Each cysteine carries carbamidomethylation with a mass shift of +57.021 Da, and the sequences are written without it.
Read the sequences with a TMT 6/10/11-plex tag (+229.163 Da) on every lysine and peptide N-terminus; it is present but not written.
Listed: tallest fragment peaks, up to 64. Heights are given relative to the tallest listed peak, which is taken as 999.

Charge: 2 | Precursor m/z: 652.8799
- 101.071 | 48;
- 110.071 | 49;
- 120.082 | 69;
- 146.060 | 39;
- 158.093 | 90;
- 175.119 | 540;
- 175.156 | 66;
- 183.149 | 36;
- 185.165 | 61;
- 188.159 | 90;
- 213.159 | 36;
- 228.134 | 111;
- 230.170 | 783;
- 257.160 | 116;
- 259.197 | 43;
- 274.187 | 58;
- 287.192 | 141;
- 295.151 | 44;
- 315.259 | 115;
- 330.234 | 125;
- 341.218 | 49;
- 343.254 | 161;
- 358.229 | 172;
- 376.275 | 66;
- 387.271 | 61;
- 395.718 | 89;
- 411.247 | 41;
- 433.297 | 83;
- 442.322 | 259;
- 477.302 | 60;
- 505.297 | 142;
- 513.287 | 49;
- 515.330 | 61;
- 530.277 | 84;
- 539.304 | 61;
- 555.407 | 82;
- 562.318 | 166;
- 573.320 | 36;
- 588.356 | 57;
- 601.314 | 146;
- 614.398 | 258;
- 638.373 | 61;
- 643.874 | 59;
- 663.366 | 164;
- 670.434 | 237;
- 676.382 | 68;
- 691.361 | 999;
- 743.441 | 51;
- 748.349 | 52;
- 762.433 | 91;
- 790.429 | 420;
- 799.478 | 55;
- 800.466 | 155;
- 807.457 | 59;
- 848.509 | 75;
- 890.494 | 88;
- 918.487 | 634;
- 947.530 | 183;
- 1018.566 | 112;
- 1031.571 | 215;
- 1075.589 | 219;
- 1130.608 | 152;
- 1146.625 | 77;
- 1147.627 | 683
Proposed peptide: GAFGEVQLVR (almost certain)
Formula: C56[13C]4H98N15[15N]O16 | Theoretical neutral mass: 1303.7451 Da | Error: +0.1 ppm | Explained intensity: 65% | Measured neutral mass: 1303.745 Da
Peak identities: 691.36 (b5+) | 230.17 (whole tag) | 918.49 (b7+) | 175.12 (y1+) | 790.43 (b6+) | 614.40 (y5+) | 1031.57 (b8+) | 947.53 (y8+) | 358.23 (b2+) | 562.32 (b4+) | 663.37 (a5+) | 800.47 (y7+) | 505.30 (b3+) | 287.19 (b1+) | 330.23 (a2+) | 257.16 (y2-NH3+) | 1018.57 (y9+) | 228.13 (internal VQ) | 762.43 (a6+) | 158.09 (y1-NH3+) | 890.49 (a7+) | 120.08 (F immonium) | 185.17 (internal LV-CO) | 515.33 (y4+) | 387.27 (y3+) | 477.30 (a3+) | 643.87 (precursor-H2O++) | 274.19 (y2+) | 743.44 (y6+) | 341.22 (internal VQL) | 101.07 (Q immonium) | 259.20 (a1+) | 213.16 (internal LV)

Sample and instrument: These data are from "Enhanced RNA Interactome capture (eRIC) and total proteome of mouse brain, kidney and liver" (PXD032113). The biological material was derived from Mus musculus. The protease used was trypsin. Acquisition instrument: Orbitrap Fusion Lumos.